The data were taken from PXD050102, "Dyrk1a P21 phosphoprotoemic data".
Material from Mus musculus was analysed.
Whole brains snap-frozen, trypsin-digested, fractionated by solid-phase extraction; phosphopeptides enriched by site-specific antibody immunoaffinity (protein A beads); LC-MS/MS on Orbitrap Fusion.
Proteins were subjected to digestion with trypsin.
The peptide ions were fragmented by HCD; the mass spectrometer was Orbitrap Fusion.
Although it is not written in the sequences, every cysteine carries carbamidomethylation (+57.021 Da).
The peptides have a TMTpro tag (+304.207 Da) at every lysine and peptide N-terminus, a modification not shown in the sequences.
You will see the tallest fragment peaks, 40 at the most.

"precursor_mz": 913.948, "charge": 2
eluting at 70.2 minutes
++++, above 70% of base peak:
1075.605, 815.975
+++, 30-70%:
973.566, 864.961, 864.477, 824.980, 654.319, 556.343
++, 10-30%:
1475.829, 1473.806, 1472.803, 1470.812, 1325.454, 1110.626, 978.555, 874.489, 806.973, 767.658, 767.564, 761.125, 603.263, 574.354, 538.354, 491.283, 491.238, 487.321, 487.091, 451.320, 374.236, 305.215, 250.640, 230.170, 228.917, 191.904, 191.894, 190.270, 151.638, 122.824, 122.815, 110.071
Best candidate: S(+79.97)LS(+79.97)PPQSQSK (0.99)
Mods: phosphorylation on S1 and phosphorylation on S3
Formula: C60[13C]14H127N15[15N]4O29P2
Calculated monoisotopic mass: 1825.8873 Da
Intensity explained: 32%
Bond coverage: 4 of 9
Precursor neutral mass: 1825.881 Da
Fragment assignments: 1075.61: y7+; 864.96: p-H3PO4++; 654.32: b3-H3PO4+; 864.48: y5-NH3+; 451.32: y1+; 305.22: tag ion; 487.32: b2-H3PO4+; 538.35: y2+; 978.56: y6+